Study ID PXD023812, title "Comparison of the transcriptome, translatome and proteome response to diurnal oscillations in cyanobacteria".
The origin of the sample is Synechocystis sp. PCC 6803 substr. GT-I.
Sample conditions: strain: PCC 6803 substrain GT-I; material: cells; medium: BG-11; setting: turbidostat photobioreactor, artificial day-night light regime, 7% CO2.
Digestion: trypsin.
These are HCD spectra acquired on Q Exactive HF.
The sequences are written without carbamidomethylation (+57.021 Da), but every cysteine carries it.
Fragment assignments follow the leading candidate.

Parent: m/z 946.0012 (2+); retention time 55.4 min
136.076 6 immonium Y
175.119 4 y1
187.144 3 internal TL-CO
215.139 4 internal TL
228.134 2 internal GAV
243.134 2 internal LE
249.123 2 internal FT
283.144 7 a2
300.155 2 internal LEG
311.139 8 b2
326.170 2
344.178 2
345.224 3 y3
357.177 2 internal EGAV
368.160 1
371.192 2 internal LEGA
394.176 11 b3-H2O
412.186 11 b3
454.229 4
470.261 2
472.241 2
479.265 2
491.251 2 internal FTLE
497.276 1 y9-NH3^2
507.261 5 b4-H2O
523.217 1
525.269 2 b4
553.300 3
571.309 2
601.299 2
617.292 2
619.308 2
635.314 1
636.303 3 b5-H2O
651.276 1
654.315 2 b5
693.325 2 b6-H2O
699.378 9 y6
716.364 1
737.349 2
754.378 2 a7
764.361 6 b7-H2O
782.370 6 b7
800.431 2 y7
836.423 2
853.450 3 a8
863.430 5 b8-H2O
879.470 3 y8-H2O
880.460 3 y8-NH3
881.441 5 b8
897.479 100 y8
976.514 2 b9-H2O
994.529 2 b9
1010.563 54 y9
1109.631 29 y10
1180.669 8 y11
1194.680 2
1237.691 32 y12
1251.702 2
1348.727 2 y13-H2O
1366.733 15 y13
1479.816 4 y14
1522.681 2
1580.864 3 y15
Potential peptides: {"YFTLEGAVLPTPQEAVR": 0.99}
Mods: none; Molecular formula: C87H135N21O26; Monoisotopic mass: 1889.9887 Da; Cleavages seen: 12 of 16; Protein match: Slr1612 protein (slr1612, P72890); Taxon: Synechocystis sp.; Stretches of unproven order: Y1-F2, P12-E14, A15-V16